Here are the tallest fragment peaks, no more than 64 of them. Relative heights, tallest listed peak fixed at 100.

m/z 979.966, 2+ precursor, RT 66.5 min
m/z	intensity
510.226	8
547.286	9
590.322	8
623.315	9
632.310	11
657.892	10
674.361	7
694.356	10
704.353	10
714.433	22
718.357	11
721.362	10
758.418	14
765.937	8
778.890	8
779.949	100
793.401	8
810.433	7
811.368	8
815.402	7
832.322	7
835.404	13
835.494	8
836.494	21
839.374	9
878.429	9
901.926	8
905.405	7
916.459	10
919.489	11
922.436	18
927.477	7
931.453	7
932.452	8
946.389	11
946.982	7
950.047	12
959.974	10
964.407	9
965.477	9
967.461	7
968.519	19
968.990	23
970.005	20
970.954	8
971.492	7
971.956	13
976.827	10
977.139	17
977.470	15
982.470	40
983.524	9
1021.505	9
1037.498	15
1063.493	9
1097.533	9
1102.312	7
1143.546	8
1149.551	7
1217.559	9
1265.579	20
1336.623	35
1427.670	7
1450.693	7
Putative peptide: FTNFIADEVSNGLNDFR
Certainty: fairly confident, 90%
Mods: none; Chemical formula: C87H127N23O29; Matched intensity: 20%; Backbone bonds with an ion: 7 of 16; Measured neutral mass: 1957.917 Da
Marked peaks: 1336.623: y12; 1265.579: y11; 922.436: y8; 1037.498: b9; 835.404: y7; 721.362: y6; 694.356: b6; 1021.505: y9; 623.315: b5; 970.954: parent-H2O 2+; 510.226: b4; 905.405: y8-NH3

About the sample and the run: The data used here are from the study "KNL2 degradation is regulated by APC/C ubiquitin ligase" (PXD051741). The biological material was derived from Arabidopsis thaliana. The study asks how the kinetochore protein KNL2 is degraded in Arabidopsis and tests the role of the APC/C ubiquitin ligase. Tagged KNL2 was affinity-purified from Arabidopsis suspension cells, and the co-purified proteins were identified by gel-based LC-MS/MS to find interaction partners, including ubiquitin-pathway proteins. Experimental condition: extract: IgG bead affinity purification, in-gel tryptic digest. The protease used was trypsin. Instrument of acquisition: maXis.